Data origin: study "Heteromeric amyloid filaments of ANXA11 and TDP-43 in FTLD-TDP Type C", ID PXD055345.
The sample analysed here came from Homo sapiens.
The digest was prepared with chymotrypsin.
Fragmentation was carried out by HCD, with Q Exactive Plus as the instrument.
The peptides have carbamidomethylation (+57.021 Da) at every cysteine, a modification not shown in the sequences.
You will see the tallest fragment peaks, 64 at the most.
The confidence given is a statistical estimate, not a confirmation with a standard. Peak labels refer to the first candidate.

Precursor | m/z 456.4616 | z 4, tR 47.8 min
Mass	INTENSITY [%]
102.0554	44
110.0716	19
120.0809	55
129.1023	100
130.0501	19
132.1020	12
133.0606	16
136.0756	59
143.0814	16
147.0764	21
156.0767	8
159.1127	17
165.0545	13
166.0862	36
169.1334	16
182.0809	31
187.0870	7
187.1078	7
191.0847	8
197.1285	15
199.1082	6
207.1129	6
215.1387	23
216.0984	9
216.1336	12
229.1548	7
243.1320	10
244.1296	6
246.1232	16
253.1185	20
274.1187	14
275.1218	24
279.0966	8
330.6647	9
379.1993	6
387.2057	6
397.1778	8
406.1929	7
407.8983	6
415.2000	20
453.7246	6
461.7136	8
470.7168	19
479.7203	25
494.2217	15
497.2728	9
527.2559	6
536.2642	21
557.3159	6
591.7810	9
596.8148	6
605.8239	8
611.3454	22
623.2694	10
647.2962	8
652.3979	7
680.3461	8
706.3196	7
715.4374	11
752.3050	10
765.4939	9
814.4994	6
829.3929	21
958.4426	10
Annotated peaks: 102.06 Imm-E; 110.07 Imm-H; 120.08 Imm-F; 136.08 Imm-Y; 166.09 y1; 199.11 b2-NH3; 216.13 b2; 253.12 y2; 379.20 b3; 406.19 y7-H2O²⁺; 415.20 y7²⁺; 470.72 y8-H2O²⁺; 479.72 y8²⁺; 494.22 b4; 527.26 y9-H2O²⁺; 536.26 y9²⁺; 591.78 y10-H2O²⁺; 623.27 b5; 752.31 b6; 829.39 y7; 958.44 y8
ID: SKYDEELEGERPHSF, 99%
Modifications: none
Elemental formula: C79H115N21O29
Error: +0.2 ppm
Intensity explained: 43%
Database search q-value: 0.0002
Species: Homo sapiens
Neutral mass: 1821.817 Da